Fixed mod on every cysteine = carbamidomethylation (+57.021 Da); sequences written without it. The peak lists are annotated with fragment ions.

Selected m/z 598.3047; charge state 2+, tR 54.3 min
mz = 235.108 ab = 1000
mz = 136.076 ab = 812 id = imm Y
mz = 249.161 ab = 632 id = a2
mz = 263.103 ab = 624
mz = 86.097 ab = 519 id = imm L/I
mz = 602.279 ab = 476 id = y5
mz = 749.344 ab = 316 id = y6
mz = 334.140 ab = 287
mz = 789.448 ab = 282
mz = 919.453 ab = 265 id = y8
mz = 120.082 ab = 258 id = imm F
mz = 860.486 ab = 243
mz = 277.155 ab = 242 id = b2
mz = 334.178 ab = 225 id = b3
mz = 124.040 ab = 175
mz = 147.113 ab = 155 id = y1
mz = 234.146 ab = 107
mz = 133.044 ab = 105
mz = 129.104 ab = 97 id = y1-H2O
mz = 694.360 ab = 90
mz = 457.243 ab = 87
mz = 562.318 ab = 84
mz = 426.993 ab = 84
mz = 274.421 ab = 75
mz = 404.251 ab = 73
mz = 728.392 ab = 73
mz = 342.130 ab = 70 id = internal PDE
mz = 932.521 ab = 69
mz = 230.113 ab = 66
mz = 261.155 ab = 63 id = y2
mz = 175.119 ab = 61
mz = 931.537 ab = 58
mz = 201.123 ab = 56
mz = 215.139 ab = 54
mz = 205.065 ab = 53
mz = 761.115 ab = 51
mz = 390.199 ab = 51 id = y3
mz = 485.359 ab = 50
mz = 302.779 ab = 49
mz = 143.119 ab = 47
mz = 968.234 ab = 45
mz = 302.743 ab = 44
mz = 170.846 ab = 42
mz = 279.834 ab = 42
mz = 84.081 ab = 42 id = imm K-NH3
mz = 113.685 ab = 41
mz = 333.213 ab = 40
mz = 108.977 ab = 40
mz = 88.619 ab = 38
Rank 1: LYGIFPDENK
Est. probability: 99%
Formula: C56H82N12O17
Share of listed intensity explained: 49%
Cleavages seen: 7 of 9
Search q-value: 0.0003
Protein: Gasp, isoform A (Gasp, Q9VNL0)
Residues: 96-105
Precursor neutral mass: 1194.595 Da
Looks chimeric with: DFAAGGISAAVSK, 2+, precursor 597.31. Ions: 234.146 (y2) | 263.103 (b2) | 333.213 (y3) | 334.140 (b3) | 404.251 (y4) | 562.318 (y6) | 789.448 (y9) | 860.486 (y10)

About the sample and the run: Sample organism: Drosophila melanogaster. Sample details: material: flight muscle. Digestion enzyme: trypsin. Instrument: Q Exactive HF (fragmentation by HCD).